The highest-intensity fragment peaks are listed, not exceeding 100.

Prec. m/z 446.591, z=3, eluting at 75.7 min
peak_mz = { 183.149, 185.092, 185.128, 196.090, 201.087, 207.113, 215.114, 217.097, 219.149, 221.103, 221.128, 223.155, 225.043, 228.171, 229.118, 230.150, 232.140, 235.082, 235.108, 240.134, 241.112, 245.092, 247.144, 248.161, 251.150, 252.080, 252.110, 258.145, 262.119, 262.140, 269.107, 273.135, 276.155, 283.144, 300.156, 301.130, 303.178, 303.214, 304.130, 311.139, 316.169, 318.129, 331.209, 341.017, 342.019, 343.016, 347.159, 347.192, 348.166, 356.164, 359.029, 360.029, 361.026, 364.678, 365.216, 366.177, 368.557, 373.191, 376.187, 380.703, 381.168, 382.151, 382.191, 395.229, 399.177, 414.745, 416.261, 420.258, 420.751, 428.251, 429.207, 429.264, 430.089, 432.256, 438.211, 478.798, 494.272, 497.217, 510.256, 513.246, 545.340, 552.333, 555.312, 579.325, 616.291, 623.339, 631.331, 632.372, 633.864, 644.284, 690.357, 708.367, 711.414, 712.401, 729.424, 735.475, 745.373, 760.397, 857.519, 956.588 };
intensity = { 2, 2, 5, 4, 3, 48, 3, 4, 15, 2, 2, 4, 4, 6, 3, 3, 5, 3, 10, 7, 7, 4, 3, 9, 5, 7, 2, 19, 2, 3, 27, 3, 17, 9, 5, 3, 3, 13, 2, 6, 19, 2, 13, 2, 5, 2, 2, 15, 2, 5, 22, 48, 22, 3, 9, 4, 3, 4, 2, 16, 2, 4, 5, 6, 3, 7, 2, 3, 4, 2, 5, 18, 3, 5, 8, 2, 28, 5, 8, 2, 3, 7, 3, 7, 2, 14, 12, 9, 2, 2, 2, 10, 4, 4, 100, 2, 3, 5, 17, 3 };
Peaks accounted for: 303.214 (y2) | 432.256 (y3) | 545.340 (y4) | 632.372 (y5) | 729.424 (y6) | 365.216 (y6++) | 857.519 (y7) | 429.264 (y7++) | 956.588 (y8) | 478.798 (y8++) | 552.333 (y9++) | 368.557 (y9+++) | 633.864 (y10++) | 235.108 (b2) | 711.414 (y6-H2O) | 712.401 (y6-NH3) | 420.258 (y7-H2O++) | 420.751 (y7-NH3++) | 217.097 (b2-H2O) | 207.113 (a2) | 555.312 (internal-PSIEK)
Peptide call: AYFVKPSIEKR
P(correct): 99%
Mods: none
Chemical formula: C63H100N16O16
Monoisotopic mass: 1336.7503 Da
Intensity explained: 33%
Bond coverage: 9 of 10
Protein: Small ribosomal subunit protein bS21 (rpsU, Q8KB70)
Probable co-eluting peptide: ALEYLAGR (2+), giving 185.128 (b2) | 232.140 (y2) | 303.178 (y3) | 416.261 (y4) | 579.325 (y5) | 708.367 (y6)

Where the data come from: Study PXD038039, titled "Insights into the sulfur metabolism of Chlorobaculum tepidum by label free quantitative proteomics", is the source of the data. Taxon: Chlorobaculum tepidum TLS. Sample details: material: whole cell lysate; time: 40 hours post incubation. Digested with trypsin. The fragmentation method was HCD.